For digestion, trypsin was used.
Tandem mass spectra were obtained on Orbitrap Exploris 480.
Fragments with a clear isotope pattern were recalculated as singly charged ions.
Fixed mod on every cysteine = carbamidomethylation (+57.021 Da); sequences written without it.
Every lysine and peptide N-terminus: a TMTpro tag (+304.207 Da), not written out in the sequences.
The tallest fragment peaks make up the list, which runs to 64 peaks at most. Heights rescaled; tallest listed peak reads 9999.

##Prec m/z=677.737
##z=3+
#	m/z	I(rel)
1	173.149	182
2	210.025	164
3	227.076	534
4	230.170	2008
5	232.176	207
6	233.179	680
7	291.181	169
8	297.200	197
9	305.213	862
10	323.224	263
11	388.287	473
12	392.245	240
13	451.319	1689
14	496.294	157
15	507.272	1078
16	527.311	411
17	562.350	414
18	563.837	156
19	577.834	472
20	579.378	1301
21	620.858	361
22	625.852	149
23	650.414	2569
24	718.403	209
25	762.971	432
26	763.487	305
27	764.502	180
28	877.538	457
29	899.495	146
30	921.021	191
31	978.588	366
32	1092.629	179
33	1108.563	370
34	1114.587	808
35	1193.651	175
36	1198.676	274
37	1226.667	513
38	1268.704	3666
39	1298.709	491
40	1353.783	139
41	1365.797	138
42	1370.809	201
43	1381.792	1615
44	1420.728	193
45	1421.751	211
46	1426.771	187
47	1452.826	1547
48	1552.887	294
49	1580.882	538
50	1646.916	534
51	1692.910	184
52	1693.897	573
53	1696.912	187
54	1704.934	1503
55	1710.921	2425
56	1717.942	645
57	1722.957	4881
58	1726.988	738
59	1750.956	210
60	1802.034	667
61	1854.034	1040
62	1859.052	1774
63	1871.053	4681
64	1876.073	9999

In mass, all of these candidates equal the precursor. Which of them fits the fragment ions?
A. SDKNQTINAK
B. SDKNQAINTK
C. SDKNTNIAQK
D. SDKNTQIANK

Candidate C.

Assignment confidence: 99%
Ion assignments:
305.213 → tag ion
392.245 → b1
451.319 → y1
507.272 → b2
527.311 → b4++
562.350 → y2-NH3
577.834 → b5++
579.378 → y2
625.852 → b6-H2O++
650.414 → y3
718.403 → b8-NH3++
762.971 → y8++
877.538 → y5
978.588 → y6
1092.629 → y7
1268.704 → b6
1381.792 → b7
1452.826 → b8
1552.887 → a9
1580.882 → b9